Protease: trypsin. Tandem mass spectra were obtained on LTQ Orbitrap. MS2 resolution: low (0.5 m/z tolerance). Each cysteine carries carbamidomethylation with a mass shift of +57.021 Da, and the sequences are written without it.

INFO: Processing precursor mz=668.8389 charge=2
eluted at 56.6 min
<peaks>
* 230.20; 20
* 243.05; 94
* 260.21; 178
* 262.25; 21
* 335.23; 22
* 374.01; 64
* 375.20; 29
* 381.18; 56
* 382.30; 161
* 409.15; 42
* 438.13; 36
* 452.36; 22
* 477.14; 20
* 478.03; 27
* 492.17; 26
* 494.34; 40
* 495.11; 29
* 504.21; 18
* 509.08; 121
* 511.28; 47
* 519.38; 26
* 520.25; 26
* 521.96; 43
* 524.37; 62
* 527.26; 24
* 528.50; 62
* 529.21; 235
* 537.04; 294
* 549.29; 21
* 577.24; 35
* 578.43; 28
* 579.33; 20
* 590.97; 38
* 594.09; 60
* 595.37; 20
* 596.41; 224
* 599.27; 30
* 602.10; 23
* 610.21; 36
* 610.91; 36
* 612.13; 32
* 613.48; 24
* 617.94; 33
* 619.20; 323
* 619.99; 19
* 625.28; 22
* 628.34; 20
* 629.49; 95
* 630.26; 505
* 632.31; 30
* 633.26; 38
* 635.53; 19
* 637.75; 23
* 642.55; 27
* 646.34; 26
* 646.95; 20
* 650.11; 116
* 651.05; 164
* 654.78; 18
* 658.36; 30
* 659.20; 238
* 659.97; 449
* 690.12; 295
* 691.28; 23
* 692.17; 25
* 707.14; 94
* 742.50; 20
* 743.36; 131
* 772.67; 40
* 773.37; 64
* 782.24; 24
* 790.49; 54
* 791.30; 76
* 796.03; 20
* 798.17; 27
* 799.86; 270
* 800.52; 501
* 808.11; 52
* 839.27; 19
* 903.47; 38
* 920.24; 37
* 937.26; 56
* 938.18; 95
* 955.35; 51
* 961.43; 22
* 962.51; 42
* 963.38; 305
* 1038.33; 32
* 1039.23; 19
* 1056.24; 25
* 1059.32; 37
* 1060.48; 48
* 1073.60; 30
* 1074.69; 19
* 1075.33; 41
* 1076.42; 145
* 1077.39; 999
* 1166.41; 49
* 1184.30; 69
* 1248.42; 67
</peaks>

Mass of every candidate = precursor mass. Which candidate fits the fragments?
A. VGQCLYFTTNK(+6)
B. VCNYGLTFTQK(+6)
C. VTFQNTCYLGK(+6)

B, which is VCNYGLTFTQK(+6). Matches among the b and y ions: 4 for A, 17 for B and 6 for C.

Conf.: almost certain, 99%
Assigned peaks: 1077.39 is y9+, 630.26 is y5+, 800.52 is y7+, 659.97 is parent-H2O++, 619.20 is y10++, 963.38 is y8+, 690.12 is b6-NH3+, 537.04 is b4+, 529.21 is y4+, 260.21 is b2+, 382.30 is y3+, 743.36 is y6+, 509.08 is a4+, 938.18 is b8-NH3+, 707.14 is b6+, 791.30 is b7-NH3+, 374.01 is b3+, 594.09 is b5+, 937.26 is b8-H2O+, 955.35 is b8+, 1166.41 is b10-H2O+, 1060.48 is y9-NH3+, 511.28 is y4-H2O+, 1038.33 is b9-H2O+, 1056.24 is b9+, 691.28 is b6-NH3+ M+1